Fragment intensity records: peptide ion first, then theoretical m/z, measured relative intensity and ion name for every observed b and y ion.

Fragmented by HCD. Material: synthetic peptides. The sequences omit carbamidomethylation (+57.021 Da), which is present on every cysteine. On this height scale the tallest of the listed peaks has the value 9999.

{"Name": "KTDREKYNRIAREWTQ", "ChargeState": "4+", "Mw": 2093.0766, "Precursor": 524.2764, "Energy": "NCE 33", "masses": [147.076, 248.124, 518.265, 583.976, 587.310, 596.315, 616.327, 622.319, 630.321, 650.010, 656.001, 668.841, 732.889, 797.410], "heights": [1800, 200, 200, 900, 200, 100, 200, 1300, 400, 1300, 9999, 200, 200, 200], "assignment": ["y1", "y2", "b8^2", "y13^3", "y9^2", "b9^2", "b14^3", "y14^3", "b5", "b15^3", "y15^3", "y10^2", "y11^2", "y12^2"]}

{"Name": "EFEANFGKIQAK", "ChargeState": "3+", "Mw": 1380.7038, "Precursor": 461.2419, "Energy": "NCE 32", "masses": [147.113, 218.150, 277.118, 294.197, 322.708, 346.208, 396.242, 453.264, 459.293, 488.782, 553.304, 587.388, 626.838, 644.409, 791.477, 905.520, 976.557], "heights": [4499, 4899, 1600, 400, 1999, 3601, 6899, 6201, 6801, 9198, 5097, 1600, 400, 9999, 4199, 1300, 400], "assignment": ["y1", "y2", "b2", "y5^2", "y6^2", "y3", "y7^2", "y8^2", "y4", "y9^2", "y10^2", "y5", "y11^2", "y6", "y7", "y8", "y9"]}

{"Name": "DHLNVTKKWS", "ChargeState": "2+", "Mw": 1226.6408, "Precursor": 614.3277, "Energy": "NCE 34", "masses": [106.050, 253.093, 292.129, 366.177, 420.224, 468.767, 480.220, 488.285, 548.319, 556.814, 561.806, 579.289, 649.367, 680.336, 748.435, 808.431, 862.478, 936.526, 975.562], "heights": [1600, 9999, 1500, 3100, 1300, 600, 1500, 200, 1000, 1100, 1600, 1500, 500, 500, 300, 300, 800, 600, 700], "assignment": ["y1", "b2", "y2", "b3", "y3", "b8^2", "b4", "y8^2", "y4", "y9^2", "b9^2", "b5", "y5", "b6", "y6", "b7", "y7", "b8", "y8"]}

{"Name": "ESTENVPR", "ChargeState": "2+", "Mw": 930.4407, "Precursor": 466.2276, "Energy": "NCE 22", "masses": [175.119, 217.082, 272.172, 307.666, 358.190, 371.240, 401.706, 447.172, 485.283, 561.215, 614.326, 660.284, 715.373, 802.405], "heights": [400, 700, 9999, 200, 1400, 2199, 300, 100, 3401, 200, 1400, 200, 1700, 200], "assignment": ["y1", "b2", "y2", "y5^2", "y6^2", "y3", "y7^2", "b4", "y4", "b5", "y5", "b6", "y6", "y7"]}

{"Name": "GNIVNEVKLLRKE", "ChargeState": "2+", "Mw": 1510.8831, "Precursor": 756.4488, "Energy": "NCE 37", "masses": [148.060, 172.072, 276.155, 285.156, 384.224, 393.763, 432.257, 443.298, 507.819, 545.341, 564.840, 614.375, 627.310, 658.425, 670.917, 682.922, 786.520, 885.588, 967.557, 1014.631, 1128.674, 1227.742, 1236.742, 1340.826], "heights": [200, 9999, 600, 7001, 700, 300, 1700, 300, 100, 1899, 1100, 1000, 500, 3200, 300, 100, 4499, 3701, 200, 2700, 8398, 3899, 200, 300], "assignment": ["y1", "b2", "y2", "b3", "b4", "y6^2", "y3", "y7^2", "y8^2", "y4", "y9^2", "y10^2", "b6", "y5", "y11^2", "b12^2", "y6", "y7", "b9", "y8", "y9", "y10", "b11", "y11"]}

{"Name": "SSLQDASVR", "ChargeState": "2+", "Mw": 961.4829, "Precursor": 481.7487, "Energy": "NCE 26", "masses": [175.071, 175.119, 274.187, 288.155, 338.175, 361.219, 394.717, 416.214, 432.257, 438.233, 531.241, 547.283, 675.342, 788.426, 875.458], "heights": [2099, 800, 500, 600, 1200, 1600, 3401, 400, 3200, 300, 200, 9999, 9398, 2400, 200], "assignment": ["b2", "y1", "y2", "b3", "y6^2", "y3", "y7^2", "b4", "y4", "y8^2", "b5", "y5", "y6", "y7", "y8"]}

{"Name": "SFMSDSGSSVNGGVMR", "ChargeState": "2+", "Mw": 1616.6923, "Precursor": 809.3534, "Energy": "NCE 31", "masses": [175.119, 235.108, 306.159, 366.148, 462.249, 519.271, 633.314, 655.239, 732.382, 819.414, 906.446, 963.468, 1050.500, 1165.527, 1252.559, 1383.599], "heights": [1600, 8700, 1400, 1200, 700, 2099, 5497, 400, 2600, 4199, 3701, 6899, 8998, 5400, 9999, 3401], "assignment": ["y1", "b2", "y2", "b3", "y4", "y5", "y6", "b6", "y7", "y8", "y9", "y10", "y11", "y12", "y13", "y14"]}

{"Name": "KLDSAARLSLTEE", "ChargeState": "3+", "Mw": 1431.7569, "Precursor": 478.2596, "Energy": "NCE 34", "masses": [148.060, 242.186, 277.103, 357.213, 371.714, 378.151, 428.256, 444.245, 471.772, 528.314, 578.838, 586.320, 643.359, 742.421, 942.537, 1055.621], "heights": [9999, 600, 300, 600, 300, 100, 300, 100, 2700, 1600, 1600, 300, 900, 100, 200, 200], "assignment": ["y1", "b2", "y2", "b3", "b7^2", "y3", "b8^2", "b4", "b9^2", "b10^2", "b11^2", "b6", "b12^2", "b7", "b9", "b10"]}

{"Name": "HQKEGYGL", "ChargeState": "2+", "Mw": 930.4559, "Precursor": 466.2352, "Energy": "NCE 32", "masses": [132.102, 189.123, 266.125, 290.646, 352.187, 372.177, 394.220, 400.688, 523.262, 538.251, 580.284, 666.346, 743.347, 794.404, 800.369], "heights": [5800, 9398, 9999, 700, 800, 3100, 1400, 1899, 1300, 500, 3200, 7499, 3601, 6000, 1999], "assignment": ["y1", "y2", "b2", "b5^2", "y3", "b6^2", "b3", "b7^2", "b4", "y5", "b5", "y6", "b6", "y7", "b7"]}

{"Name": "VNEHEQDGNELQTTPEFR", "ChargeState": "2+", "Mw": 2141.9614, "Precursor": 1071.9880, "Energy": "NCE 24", "masses": [175.119, 322.187, 480.220, 548.283, 609.263, 649.330, 737.321, 750.378, 852.348, 878.437, 900.911, 965.432, 1152.455, 1265.539, 1291.628, 1393.598, 1406.655, 1534.713, 1595.693, 1663.756], "heights": [3899, 4299, 2900, 9999, 4299, 3999, 2600, 4499, 7299, 2900, 4899, 3999, 1999, 3401, 7699, 2800, 3501, 2500, 3100, 3899], "assignment": ["y1", "y2", "b4", "y4", "b5", "y5", "b6", "y6", "b7", "y7", "y15^2", "y16^2", "b10", "b11", "y11", "b12", "y12", "y13", "b14", "y14"]}

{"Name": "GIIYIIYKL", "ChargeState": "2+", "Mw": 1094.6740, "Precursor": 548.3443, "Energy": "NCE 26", "masses": [132.102, 171.113, 260.197, 284.197, 325.218, 406.749, 423.260, 447.260, 463.292, 536.344, 560.344, 649.428, 673.428, 812.492, 836.492, 925.576], "heights": [900, 3000, 2300, 4199, 100, 400, 2600, 2199, 1300, 3401, 1800, 6401, 1100, 9999, 600, 6298], "assignment": ["y1", "b2", "y2", "b3", "y5^2", "y6^2", "y3", "b4", "y7^2", "y4", "b5", "y5", "b6", "y6", "b7", "y7"]}

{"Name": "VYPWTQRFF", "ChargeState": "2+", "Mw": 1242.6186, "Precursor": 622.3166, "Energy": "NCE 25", "masses": [263.139, 491.251, 572.782, 597.314, 698.362, 884.441, 981.494], "heights": [700, 9999, 600, 200, 1000, 600, 3000], "assignment": ["b2", "y7^2", "y8^2", "y4", "y5", "y6", "y7"]}